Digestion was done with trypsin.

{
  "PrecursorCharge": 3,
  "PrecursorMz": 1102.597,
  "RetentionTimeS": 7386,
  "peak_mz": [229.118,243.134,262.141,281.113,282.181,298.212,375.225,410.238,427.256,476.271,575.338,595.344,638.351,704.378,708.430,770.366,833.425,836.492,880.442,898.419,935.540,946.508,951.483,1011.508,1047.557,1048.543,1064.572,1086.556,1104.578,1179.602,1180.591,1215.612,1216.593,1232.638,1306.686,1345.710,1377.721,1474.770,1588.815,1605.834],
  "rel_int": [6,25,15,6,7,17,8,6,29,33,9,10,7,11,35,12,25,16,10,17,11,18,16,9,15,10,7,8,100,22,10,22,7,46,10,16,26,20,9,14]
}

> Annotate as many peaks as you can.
{"y2 +DK": 262.141, "y3 +L": 375.225, "y4 +T": 476.271, "y5 +V": 575.338, "y6 +E": 704.378, "y7 +E": 833.425, "y8 +L": 946.508, "y9 +T": 1047.557, "y10 +G": 1104.578, "y11 +Q": 1232.638, "y12 +I": 1345.710, "y13 +E": 1474.770, "y19^2": 1064.572, "b3 +AIL": 298.212, "b4 +E": 427.256, "b6 +PA": 595.344, "b7 +I": 708.430, "b8 +Q": 836.492, "b12": 1306.686, "b13 +A": 1377.721, "b15 +LD": 1605.834, "y10-H2O": 1086.556, "y11-NH3": 1215.612, "b15-NH3": 1588.815, "internal-VE": 229.118, "internal-LE": 243.134, "internal-PAI": 282.181, "internal-PAIQ": 410.238, "internal-PAIQVE": 638.351}

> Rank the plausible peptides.
1. AILEPAIQVENQALDLLEIQGTLEEVTLDK [99%]

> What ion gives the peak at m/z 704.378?
m/z 704.378 = y6; the last 6 residues (EVTLDK), charge 1+.

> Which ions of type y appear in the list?
y2, y3, y4, y5, y6, y7, y8, y9, y10, y11, y12, y13 and y19.

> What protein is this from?
Inosine triphosphate pyrophosphatase (SMACR_04510, A0A8S8ZZI9), residues 27 to 56.